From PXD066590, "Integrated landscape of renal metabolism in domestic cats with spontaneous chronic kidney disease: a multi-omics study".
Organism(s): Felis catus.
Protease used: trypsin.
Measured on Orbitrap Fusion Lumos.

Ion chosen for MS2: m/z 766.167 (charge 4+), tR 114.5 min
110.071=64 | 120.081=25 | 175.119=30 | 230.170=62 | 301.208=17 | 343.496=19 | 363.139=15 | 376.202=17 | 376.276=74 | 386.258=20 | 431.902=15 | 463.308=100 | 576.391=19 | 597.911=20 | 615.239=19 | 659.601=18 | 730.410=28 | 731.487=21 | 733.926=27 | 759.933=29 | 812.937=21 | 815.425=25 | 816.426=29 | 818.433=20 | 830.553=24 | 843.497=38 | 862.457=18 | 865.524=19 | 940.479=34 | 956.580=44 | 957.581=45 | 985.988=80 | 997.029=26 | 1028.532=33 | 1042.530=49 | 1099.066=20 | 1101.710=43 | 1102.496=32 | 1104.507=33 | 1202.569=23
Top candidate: VK(tmt)EEGTELELTGHASC(cam)IITSTLSK(tmt)
Probability: 90%
Elemental formula: C126[13C]8H227N31[15N]2O45S | Calculated mass: 3060.6419 Da | Matched intensity: 41% | Bond coverage: 7 of 23 | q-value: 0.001 | Protein's organism: Felis catus | Precursor neutral mass: 3060.639 Da | Stretches of unproven order: V1-A14, S15-C16, T19-T21
What each peak is:
376.28	y1 +K(tmt)
463.31	y2 +S
576.39	y3 +L
865.52	y6 +TST
862.46	b14^2
985.99	b16^2 +SC(cam)
1042.53	b17^2 +I
1099.07	b18^2 +I
818.43	b13-NH3^2
110.07	immonium H
230.17	whole tag